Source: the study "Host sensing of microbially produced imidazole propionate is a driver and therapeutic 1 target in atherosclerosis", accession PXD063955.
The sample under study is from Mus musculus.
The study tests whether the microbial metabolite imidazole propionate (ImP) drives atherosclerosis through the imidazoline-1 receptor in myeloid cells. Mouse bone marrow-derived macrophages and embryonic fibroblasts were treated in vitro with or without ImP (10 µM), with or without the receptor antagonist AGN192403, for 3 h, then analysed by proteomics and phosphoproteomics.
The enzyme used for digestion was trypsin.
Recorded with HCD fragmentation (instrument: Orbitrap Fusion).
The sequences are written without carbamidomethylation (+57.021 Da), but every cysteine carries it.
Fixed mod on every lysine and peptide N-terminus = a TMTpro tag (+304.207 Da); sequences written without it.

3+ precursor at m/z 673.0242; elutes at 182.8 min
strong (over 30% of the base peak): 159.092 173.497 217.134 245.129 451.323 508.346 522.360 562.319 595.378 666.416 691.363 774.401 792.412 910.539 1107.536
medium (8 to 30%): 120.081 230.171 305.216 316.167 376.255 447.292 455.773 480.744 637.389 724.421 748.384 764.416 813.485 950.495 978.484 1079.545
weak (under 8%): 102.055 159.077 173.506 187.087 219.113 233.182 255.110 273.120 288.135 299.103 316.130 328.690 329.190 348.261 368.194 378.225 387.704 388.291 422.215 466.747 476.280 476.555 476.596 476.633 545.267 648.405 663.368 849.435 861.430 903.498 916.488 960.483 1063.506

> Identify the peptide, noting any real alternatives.
AADETWEPFASGK - secure

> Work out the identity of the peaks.
159.092 Imm-W
792.412 b5
595.378 y3
217.134 internal PF-CO
666.416 y4
508.346 y2
451.323 y1
910.539 y6
691.363 b4
1107.536 b7
774.401 b5-H2O
562.319 b3
245.129 internal PF
120.081 Imm-F
978.484 b6
813.485 y5
316.167 internal PFA
376.255 b1
950.495 a6
455.773 y6++
447.292 b2
305.216 intact tag
1079.545 a7
764.416 a5
102.055 Imm-E
960.483 b6-H2O
648.405 y4-H2O
663.368 a4
288.135 internal TW
159.077 internal AS
348.261 a1
219.113 internal FA
316.130 internal WE

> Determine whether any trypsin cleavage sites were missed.
Missed cleavages: none.

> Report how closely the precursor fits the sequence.
By calculation the m/z is 673.0223, which means an error of +2.9 ppm.